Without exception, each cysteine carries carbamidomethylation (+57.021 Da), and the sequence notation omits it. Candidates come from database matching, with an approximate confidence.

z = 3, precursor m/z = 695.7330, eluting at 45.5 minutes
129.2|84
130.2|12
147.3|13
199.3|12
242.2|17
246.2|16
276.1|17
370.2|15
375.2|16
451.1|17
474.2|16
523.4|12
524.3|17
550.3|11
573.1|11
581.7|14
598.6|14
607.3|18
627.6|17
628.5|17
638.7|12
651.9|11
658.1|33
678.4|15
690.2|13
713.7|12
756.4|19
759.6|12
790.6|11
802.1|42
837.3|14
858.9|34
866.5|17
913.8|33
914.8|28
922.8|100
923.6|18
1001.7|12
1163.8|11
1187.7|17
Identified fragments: 276.1 = y2 +EK; 375.2 = y3 +V; 474.2 = y4 +V; 1001.7 = y9; 1187.7 = y11 +GE; 802.1 = y15++; 858.9 = y16++ +L; 922.8 = y17++ +Q; 242.2 = b2 +LK; 370.2 = b3 +Q; 607.3 = b11++; 129.2 = y1-H2O; 658.1 = y18+++ or y12++
Peptide call: LKQLSAEKGEELSVVVVEK (confidence 99%)
Mass error: +2.1 ppm | Bond coverage: 9 of 18 | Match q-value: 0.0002 | Precursor neutral mass: 2084.177 Da | Order taken from the database: L1-K2, S5-K8, G9-E10, L12-V15, E18-K19

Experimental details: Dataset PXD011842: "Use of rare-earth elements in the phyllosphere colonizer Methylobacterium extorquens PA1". Taxon: Methylorubrum extorquens PA1. Conditions of this sample: strain: PA1; material: bacterial cells. Peptides were generated by digestion with trypsin. Setup: Orbitrap Fusion, HCD. Low-resolution MS/MS; allow 0.5 m/z on fragment masses.